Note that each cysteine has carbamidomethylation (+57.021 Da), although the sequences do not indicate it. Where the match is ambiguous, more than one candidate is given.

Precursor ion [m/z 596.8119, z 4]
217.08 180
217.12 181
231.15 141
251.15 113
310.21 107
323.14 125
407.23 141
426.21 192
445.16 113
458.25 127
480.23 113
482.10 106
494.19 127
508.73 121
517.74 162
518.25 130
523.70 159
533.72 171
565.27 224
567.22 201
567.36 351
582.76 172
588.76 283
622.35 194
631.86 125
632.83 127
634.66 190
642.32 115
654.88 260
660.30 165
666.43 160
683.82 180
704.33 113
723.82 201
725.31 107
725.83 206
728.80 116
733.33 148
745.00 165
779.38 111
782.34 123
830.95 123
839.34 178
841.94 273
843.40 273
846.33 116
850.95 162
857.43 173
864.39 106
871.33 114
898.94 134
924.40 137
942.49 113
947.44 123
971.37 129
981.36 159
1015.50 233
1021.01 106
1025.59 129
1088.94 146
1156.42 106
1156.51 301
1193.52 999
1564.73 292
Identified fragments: 567.36 is y5 | 654.88 is y12²⁺ | 666.43 is y6 | 725.83 is b13-H2O²⁺ | 841.94 is y15-H2O²⁺ | 850.95 is y15²⁺ | 942.49 is y17-NH3²⁺ | 1015.50 is y18²⁺ | 1564.73 is b14-NH3
Ranking:
- LQLEAENYDGHTPLHVAVIHK - probable, 90%
Modifications: none
Theoretical neutral mass: 2383.2284 Da
Mass error: -4.2 ppm
Matched intensity: 18%
Cleavages seen: 5 of 20
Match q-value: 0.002
Organism: Mus musculus

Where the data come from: Derived from Mus musculus. Experimental condition: material: sperm from caudal epididymis; time: 8 weeks old; multiplexed genotypes: Tmem232 knockout and wild type. Protein cleavage by trypsin. Tandem mass spectra were obtained on timsTOF Pro. Charge deconvolution was applied to those fragments whose charge was readable.